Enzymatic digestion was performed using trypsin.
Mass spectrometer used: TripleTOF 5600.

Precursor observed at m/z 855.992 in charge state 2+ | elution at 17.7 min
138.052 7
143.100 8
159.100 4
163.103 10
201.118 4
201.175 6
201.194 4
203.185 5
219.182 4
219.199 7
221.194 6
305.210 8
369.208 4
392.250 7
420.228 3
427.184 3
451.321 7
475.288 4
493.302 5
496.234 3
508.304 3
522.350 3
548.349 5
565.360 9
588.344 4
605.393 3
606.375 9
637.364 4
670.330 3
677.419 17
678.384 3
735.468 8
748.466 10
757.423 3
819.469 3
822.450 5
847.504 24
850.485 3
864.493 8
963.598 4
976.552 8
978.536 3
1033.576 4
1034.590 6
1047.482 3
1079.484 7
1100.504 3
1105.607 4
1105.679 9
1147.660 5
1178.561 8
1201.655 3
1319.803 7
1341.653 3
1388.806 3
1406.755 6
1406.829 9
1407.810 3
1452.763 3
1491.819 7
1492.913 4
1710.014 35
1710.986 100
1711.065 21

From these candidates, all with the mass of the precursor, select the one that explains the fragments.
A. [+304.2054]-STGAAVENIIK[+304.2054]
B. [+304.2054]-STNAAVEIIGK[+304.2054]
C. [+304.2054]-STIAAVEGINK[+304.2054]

C
The counts of b and y ions that match are 5 for A, 5 for B and 16 for C.

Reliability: 99%
Peak labels:
tag ion 305.21
b1 392.25
y1 451.32
b2-H2O 475.29
b2 493.30
y2-NH3 548.35
y2 565.36
b3-H2O 588.34
b3 606.38
b4 677.42
y4 735.47
b5 748.47
b6 847.50
y5 864.49
y6 963.60
b7 976.55
b8 1033.58
y7 1034.59
y8 1105.68
y10 1319.80